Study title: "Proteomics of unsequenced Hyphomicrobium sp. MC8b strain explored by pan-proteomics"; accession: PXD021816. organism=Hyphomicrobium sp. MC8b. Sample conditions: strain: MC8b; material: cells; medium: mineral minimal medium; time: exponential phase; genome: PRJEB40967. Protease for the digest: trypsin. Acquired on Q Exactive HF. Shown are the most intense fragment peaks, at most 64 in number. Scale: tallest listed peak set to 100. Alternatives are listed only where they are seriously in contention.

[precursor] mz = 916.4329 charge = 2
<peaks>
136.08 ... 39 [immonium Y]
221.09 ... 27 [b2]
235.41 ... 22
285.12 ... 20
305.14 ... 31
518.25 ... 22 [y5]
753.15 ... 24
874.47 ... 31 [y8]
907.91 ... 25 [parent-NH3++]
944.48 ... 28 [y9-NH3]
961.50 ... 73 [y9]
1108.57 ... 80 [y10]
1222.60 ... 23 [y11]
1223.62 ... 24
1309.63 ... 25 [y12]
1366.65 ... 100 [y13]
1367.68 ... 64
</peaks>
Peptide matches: {"YGSGTGSNFSSLRGANEK": "90%"}
Modifications: none; Formula: C76H118N24O29; Monoisotopic mass: 1830.8497 Da; Precursor mass error: +0.9 ppm; Explained intensity: 72%; Bond coverage: 8 of 17; Observed mass: 1830.851 Da; Residues whose order the peaks leave open: Y1-G2, S3-T5, S11-R13, G14-K18